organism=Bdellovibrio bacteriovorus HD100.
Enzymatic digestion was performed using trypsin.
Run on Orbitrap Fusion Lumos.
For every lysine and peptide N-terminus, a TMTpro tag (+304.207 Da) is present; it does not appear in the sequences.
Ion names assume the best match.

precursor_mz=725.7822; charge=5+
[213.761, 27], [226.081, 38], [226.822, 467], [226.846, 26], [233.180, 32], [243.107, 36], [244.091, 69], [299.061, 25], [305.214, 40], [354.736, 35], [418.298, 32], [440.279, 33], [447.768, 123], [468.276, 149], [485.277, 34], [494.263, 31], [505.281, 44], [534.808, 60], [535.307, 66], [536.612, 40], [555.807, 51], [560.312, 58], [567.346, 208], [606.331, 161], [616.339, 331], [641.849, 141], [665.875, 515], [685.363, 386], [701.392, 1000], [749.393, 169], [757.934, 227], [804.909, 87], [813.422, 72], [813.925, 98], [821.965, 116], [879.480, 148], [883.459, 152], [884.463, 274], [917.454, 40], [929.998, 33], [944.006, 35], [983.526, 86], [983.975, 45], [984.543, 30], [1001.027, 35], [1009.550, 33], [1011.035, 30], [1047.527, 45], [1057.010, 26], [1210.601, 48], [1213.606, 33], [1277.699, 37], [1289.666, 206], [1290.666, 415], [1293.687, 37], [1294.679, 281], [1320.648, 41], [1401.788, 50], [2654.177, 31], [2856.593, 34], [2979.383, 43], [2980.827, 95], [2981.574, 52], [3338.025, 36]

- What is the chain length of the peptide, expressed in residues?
  Residue count: 26.

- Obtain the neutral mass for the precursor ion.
  From (m/z − 1.00728) × 5 we get 3623.875 Da.

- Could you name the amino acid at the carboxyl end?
  Arginine, symbol R.

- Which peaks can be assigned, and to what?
  y3++ +KTR 354.736
y5++ +AD 447.768
y6 +D 1009.550
y6++ 505.281
y7++ +T 555.807
y8++ +T 606.331
y9++ +A 641.849
y10++ +S 685.363
y11++ +Q 749.393
y12++ +Q 813.422
b1 +I 418.298
b5++ 485.277
b6++ +V 534.808
b7++ +Y 616.339
b8++ +V 665.875
b9 +A 1401.788
b9++ 701.392
b10++ +I 757.934
b11++ +Q 821.965
b12++ +D 879.480
y12-NH3++ 804.909
int QN 243.107
int QD 244.091
whole tag 305.214
b6++ 13C 535.307
y12++ 13C 813.925

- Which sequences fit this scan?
  #1 IHREEVYVAIQDQNQQSATTDADKTR - 99%

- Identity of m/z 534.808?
  m/z 534.808 = b6++; the first 6 residues (IHREEV), charge 2+.

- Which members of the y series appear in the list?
  y3, y5, y6, y7, y8, y9, y10, y11 and y12.

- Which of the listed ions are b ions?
  b1, b5, b6, b7, b8, b9, b10, b11 and b12.